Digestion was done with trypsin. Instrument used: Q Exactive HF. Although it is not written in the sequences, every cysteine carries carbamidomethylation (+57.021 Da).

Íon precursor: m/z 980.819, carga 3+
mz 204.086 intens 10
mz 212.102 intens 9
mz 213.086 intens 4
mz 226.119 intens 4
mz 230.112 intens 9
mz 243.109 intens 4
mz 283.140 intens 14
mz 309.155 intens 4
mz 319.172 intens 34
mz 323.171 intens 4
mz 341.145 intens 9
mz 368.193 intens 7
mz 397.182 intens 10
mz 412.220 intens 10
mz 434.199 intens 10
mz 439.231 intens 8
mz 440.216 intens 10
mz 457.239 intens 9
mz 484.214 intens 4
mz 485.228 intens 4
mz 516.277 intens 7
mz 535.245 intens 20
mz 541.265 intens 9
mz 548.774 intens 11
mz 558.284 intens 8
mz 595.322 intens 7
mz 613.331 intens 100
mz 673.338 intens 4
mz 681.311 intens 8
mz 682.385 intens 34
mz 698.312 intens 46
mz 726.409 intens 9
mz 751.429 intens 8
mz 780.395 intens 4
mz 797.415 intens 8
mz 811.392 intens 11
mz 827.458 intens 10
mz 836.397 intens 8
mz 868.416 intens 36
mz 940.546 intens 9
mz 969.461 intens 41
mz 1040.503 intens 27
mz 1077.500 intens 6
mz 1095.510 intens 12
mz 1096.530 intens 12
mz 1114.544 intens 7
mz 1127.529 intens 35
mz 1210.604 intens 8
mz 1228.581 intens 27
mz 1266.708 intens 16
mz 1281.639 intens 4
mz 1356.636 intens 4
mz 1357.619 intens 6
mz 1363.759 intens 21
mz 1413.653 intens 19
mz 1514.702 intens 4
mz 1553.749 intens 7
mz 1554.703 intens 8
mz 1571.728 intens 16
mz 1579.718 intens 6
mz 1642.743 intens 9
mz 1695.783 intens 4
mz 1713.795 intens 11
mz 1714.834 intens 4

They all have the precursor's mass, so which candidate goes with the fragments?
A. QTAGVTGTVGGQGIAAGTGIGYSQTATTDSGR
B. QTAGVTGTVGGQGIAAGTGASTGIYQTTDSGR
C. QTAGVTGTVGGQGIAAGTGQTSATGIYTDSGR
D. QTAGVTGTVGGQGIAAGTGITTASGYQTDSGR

Answer: C
Count of matched b and y ions: 13 for A, 14 for B, 21 for C and 13 for D.

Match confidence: 0.99
Assignments: 212.102 b2-H2O, 213.086 b2-NH3, 230.112 b2, 243.109 int. GGQ, 283.140 b3-H2O, 319.172 y3, 341.145 b4-NH3, 434.199 y4, 439.231 b5-H2O, 440.216 b5-NH3, 457.239 b5, 485.228 y9++, 535.245 y5, 541.265 b6-NH3, 558.284 b6, 698.312 y6, 797.415 b9-H2O, 811.392 y7, 868.416 y8, 969.461 y9, 1040.503 y10, 1096.530 b13-H2O, 1114.544 b13, 1127.529 y11, 1210.604 b14-NH3, 1228.581 y12, 1281.639 b15-NH3, 1356.636 y13, 1413.653 y14, 1514.702 y15, 1554.703 y16-NH3, 1571.728 y16, 1642.743 y17, 1695.783 y18-H2O, 1713.795 y18
Looks chimeric with: GVDKLCYGTTPGQNSPPQTLTLPPNSAK/3 at m/z 981.16, with 516.277 y5, 613.331 y6, 726.409 y7, 827.458 y8, 836.397 b7, 940.546 y9, 1095.510 b10, 1266.708 y12, 1363.759 y13